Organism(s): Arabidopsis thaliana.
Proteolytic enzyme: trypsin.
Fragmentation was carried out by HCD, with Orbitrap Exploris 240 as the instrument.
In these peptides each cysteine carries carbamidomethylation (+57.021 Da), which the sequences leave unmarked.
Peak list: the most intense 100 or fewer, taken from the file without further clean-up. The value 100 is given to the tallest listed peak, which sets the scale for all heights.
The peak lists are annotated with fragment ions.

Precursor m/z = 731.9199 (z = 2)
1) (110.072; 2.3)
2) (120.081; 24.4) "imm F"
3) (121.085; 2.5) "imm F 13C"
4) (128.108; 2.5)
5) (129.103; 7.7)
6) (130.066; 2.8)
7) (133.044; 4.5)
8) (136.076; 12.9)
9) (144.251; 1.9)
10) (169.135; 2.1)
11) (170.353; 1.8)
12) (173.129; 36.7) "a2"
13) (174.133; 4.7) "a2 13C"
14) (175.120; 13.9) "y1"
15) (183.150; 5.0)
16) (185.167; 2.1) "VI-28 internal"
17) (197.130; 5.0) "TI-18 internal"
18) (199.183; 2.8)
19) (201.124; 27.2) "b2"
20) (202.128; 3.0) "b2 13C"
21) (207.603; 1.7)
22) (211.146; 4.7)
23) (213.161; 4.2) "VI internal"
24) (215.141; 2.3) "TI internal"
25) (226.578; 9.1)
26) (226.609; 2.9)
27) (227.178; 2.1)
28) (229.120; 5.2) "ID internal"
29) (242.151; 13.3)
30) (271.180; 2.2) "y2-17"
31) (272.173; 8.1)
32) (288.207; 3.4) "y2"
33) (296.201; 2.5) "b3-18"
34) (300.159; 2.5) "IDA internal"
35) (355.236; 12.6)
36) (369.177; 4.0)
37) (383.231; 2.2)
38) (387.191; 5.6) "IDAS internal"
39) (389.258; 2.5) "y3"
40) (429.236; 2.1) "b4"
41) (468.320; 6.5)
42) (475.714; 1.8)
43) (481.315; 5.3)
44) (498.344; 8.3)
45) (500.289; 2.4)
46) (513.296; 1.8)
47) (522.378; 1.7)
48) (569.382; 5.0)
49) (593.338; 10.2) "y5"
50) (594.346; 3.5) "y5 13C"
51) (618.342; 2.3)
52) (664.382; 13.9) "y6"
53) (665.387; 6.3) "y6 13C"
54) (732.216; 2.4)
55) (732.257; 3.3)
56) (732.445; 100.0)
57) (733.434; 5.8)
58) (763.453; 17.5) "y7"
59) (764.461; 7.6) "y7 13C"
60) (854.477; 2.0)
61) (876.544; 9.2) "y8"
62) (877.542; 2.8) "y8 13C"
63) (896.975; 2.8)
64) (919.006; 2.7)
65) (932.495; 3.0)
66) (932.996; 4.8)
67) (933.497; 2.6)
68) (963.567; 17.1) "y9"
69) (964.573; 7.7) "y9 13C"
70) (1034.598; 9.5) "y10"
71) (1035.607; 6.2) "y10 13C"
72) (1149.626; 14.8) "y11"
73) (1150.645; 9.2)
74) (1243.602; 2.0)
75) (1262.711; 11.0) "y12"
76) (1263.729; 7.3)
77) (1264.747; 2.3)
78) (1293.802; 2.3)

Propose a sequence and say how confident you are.
TVIDASLVAGFTIR
Confidence: confident, 99%
Close rivals: n/a

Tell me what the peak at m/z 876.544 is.
That's y8 at m/z 876.544, in other words the last 8 residues (LVAGFTIR), charge 1+.